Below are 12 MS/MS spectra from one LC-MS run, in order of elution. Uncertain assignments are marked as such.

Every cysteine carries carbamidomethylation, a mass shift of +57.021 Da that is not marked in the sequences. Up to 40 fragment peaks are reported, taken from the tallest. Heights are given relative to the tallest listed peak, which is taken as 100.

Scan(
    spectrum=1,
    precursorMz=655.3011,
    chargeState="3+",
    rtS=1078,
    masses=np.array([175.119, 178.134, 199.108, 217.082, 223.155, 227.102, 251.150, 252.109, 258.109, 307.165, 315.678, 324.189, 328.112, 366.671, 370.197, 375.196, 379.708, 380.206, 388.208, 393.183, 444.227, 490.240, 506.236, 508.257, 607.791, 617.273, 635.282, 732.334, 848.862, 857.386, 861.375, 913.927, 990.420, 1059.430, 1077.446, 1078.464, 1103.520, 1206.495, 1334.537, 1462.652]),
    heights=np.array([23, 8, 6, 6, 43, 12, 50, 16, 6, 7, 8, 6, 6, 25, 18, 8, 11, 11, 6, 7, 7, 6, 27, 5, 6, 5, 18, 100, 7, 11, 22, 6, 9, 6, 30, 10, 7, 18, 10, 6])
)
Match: HLHNKQESEEPEMAER, confident
Marked peaks:
  175.119 y1
  199.108 internal EP-CO
  217.082 internal ES
  223.155 a2
  227.102 internal EP
  251.150 b2
  252.109 internal HN
  258.109 internal QE
  307.165 b5-NH3++
  315.678 b5++
  366.671 y6++
  370.197 b3-H2O
  375.196 y3
  379.708 b6++
  380.206 internal HNK
  388.208 b3
  444.227 b7++
  506.236 y4
  617.273 y5-H2O
  635.282 y5
  732.334 y6
  848.862 y14-NH3++
  857.386 y14++
  861.375 y7
  913.927 y15++
  990.420 y8
  1059.430 y9-H2O
  1077.446 y9
  1103.520 b9
  1206.495 y10
  1334.537 y11
  1462.652 y12

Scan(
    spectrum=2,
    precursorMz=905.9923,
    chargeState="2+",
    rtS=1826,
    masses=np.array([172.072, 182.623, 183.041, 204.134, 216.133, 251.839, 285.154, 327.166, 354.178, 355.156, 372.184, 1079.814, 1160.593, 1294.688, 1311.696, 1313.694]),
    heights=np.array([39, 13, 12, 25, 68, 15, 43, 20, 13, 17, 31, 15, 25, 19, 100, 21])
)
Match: GNLSKPALAQTQAQAQGK, probable
Marked peaks:
  172.072 b2
  204.134 y2
  216.133 internal SK
  285.154 b3
  354.178 b4-H2O
  355.156 b4-NH3
  372.184 b4
  1311.696 y13

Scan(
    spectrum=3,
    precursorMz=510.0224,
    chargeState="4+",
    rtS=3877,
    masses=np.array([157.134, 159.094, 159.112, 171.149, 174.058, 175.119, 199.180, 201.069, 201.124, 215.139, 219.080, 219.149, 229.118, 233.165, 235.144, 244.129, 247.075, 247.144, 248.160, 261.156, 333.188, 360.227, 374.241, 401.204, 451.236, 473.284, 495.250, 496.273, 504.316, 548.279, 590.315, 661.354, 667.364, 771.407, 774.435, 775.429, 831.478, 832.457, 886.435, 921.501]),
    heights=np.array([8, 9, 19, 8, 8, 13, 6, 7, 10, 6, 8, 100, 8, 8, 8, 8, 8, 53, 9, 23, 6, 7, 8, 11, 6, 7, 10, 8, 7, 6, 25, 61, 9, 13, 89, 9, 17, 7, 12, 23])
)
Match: KVYLINQNYSFGHQVAR, probable
Marked peaks:
  175.119 y1
  451.236 y8++
  473.284 y4
  504.316 b4
  667.364 y6

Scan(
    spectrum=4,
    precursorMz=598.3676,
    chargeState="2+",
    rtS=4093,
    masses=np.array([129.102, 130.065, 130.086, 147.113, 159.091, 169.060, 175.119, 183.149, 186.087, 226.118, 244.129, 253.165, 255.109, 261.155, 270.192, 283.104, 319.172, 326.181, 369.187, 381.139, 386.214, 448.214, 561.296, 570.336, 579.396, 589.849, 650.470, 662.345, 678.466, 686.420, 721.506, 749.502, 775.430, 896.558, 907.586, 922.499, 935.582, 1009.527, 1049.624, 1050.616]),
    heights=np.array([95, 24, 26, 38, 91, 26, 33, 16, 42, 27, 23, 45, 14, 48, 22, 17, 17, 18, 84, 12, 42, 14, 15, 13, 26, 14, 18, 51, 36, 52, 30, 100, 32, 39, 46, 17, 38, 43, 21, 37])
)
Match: LRPIVVAWNK, confident
Marked peaks:
  129.102 y1-H2O
  130.086 y1-NH3
  147.113 y1
  159.091 immonium W
  244.129 y2-NH3
  253.165 b2-NH3
  261.155 y2
  270.192 b2
  579.396 b5
  650.470 a6
  678.466 b6
  721.506 a7
  749.502 b7
  907.586 a8
  935.582 b8
  1049.624 b9

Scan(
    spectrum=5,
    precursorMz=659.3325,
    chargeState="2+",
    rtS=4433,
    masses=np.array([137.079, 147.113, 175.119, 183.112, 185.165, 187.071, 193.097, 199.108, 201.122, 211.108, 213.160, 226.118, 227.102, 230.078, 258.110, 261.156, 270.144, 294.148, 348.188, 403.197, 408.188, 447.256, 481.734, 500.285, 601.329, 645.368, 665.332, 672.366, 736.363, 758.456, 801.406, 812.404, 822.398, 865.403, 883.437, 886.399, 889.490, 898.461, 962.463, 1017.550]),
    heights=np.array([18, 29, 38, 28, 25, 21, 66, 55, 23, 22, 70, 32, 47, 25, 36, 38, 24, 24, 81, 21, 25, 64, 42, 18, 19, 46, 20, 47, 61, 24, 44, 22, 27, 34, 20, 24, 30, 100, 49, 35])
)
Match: NDAGAMLGLGVGSR, probable
Marked peaks:
  175.119 y1
  230.078 b2
  645.368 y7
  758.456 y8
  889.490 y9
  1017.550 y11

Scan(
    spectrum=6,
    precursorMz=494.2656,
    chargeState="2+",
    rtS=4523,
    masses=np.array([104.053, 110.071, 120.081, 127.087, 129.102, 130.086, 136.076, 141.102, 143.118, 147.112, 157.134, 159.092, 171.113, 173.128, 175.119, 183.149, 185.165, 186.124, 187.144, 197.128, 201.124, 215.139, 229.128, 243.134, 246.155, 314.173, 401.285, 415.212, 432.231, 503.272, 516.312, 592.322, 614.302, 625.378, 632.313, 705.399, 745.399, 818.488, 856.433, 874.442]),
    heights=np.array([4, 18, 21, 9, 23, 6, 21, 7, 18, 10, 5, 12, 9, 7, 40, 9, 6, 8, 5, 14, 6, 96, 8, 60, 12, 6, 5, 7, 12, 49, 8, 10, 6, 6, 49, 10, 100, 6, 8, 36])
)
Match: LELEAWAR, confident
Marked peaks:
  159.092 immonium W
  175.119 y1
  215.139 a2
  229.128 y2-NH3
  243.134 b2
  246.155 y2
  314.173 internal LEA
  415.212 y3-NH3
  432.231 y3
  503.272 y4
  614.302 y5-H2O
  632.313 y5
  745.399 y6
  856.433 y7-H2O
  874.442 y7

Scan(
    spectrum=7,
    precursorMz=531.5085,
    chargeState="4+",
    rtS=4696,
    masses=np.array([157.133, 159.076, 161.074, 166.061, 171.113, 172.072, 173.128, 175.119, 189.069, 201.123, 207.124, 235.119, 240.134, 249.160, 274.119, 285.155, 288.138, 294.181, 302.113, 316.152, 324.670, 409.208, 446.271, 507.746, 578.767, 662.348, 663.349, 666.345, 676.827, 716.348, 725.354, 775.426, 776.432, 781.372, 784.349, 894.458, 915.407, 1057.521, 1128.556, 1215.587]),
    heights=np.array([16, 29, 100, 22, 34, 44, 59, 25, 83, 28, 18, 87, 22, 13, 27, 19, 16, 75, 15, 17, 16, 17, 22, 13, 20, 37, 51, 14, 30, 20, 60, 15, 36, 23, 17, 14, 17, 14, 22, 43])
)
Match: GMVASLDPHSAYLDEKDFK, confident
Marked peaks:
  159.076 internal AS
  161.074 a2
  171.113 internal VA
  173.128 internal SL-CO
  189.069 b2
  201.123 internal SL
  207.124 internal PH-CO
  235.119 internal PH
  288.138 b3
  294.181 y2
  316.152 internal SLD
  324.670 y5-H2O++
  409.208 y3
  666.345 y5
  676.827 y11++
  716.348 y12-H2O++
  725.354 y12++
  781.372 y6
  894.458 y7
  1057.521 y8
  1128.556 y9
  1215.587 y10

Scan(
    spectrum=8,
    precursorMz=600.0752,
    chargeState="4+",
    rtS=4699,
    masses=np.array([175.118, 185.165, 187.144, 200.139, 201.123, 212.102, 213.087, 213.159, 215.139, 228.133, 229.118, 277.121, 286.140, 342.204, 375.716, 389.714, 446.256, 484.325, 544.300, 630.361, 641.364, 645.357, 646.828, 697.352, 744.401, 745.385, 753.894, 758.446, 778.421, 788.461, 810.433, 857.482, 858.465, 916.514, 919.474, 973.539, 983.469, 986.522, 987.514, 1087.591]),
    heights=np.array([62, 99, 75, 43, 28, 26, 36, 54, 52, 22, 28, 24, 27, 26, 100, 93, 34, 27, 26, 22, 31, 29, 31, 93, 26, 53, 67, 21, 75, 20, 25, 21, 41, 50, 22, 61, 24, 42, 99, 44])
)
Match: LLREEHLLTNEFAQQRPFR, probable
Marked peaks:
  175.118 y1
  389.714 b6++
  446.256 b7++
  641.364 b5
  646.828 y10++
  697.352 y11++
  745.385 y12-NH3++
  753.894 y12++
  778.421 b6
  810.433 y13++

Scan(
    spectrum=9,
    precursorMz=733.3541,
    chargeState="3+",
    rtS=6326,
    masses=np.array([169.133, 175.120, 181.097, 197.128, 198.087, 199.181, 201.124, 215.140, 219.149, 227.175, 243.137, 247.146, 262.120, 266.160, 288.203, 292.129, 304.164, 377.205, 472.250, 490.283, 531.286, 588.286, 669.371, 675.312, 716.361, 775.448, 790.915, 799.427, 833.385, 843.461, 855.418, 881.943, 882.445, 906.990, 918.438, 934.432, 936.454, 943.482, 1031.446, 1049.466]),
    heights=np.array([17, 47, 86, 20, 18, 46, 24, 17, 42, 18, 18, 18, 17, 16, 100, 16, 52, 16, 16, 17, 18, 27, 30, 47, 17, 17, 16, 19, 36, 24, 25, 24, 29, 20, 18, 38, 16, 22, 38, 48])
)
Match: GVFVLESGFNVDTGTSGQNNR, probable
Marked peaks:
  175.120 y1
  292.129 internal SGF
  304.164 b3
  588.286 y5
  675.312 y6
  833.385 y8
  934.432 y9
  1031.446 y10-H2O
  1049.466 y10

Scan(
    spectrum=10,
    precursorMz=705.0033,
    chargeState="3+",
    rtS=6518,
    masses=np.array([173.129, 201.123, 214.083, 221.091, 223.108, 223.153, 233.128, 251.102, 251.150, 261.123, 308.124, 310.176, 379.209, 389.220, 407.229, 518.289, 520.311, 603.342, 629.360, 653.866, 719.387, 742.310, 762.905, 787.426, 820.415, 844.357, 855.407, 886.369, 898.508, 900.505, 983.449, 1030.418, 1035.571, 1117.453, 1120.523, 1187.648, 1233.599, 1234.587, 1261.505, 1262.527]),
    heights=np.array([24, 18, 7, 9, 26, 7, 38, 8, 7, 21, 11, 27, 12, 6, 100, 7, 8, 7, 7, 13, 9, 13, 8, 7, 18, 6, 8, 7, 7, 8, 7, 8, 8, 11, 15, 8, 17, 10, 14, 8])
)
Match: MM[Oxidation]FATPCAPYTVNPVLER, unlikely or M[Oxidation]MFATPCAPYTVNPVLER, unlikely
Marked peaks for the leading candidate:
  1187.648 y10

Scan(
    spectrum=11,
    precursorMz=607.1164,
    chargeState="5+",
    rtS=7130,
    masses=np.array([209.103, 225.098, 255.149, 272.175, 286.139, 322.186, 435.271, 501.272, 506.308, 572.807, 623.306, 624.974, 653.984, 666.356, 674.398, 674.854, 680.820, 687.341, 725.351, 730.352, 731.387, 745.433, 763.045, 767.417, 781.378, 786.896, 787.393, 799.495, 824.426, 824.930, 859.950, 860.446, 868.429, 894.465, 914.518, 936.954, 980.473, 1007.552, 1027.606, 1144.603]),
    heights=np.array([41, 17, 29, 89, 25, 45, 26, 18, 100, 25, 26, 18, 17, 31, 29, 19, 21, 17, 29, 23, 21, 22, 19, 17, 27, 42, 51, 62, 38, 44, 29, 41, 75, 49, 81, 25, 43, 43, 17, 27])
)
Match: AHILAPAALDVSHYLVDEDRLEAEVER, confident
Marked peaks:
  209.103 b2
  225.098 internal SH
  322.186 b3
  435.271 b4
  501.272 y8++
  506.308 b5
  623.306 y10++
  624.974 y15+++
  653.984 y16+++
  674.398 b7
  680.820 y11++
  725.351 y18+++
  730.352 y12++
  745.433 b8
  763.045 y19+++
  786.896 y13++
  787.393 y13++ 13C
  868.429 y14++
  936.954 y15++
  980.473 y16++
Another precursor seems to contribute: VADALGFHLLDSGALYR (3+), giving b3 286.139, y6 666.356, y7 781.378, y8 894.465, y9 1007.552, y10 1144.603

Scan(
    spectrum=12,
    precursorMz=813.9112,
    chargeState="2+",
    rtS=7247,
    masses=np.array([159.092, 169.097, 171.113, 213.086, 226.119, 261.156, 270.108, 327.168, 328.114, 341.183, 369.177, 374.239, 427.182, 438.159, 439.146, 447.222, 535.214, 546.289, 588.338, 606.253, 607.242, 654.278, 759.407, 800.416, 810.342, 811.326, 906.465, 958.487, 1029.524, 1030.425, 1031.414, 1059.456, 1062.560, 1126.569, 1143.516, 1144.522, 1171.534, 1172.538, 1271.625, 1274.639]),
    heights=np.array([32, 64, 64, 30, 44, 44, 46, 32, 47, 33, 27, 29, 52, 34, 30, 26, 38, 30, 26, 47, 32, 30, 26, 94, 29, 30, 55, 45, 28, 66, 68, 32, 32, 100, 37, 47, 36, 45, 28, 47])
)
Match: [Gln->pyro-Glu]-QAGLPDGVFNVVQGDK, probable
Marked peaks:
  447.222 y4
  546.289 y5
  759.407 y7
  906.465 y8
  1062.560 y10
  1274.639 y12
Another precursor seems to contribute: EPNDPAWYGLVAPAGTPDDVINK (3+), giving y2 261.156, y3 374.239, y5 588.338, y7 800.416, b7 810.342, y9 958.487, y10 1029.524, b9 1030.425, y11 1126.569, b10 1143.516

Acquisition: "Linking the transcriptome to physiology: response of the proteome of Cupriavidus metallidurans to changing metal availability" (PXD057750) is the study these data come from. Biological source: Cupriavidus metallidurans CH34. The sample: medium: Tris-buffered mineral salt medium with sodium gluconate. The enzyme used for digestion was trypsin. Fragmentation by HCD; spectra measured on Orbitrap Exploris 480.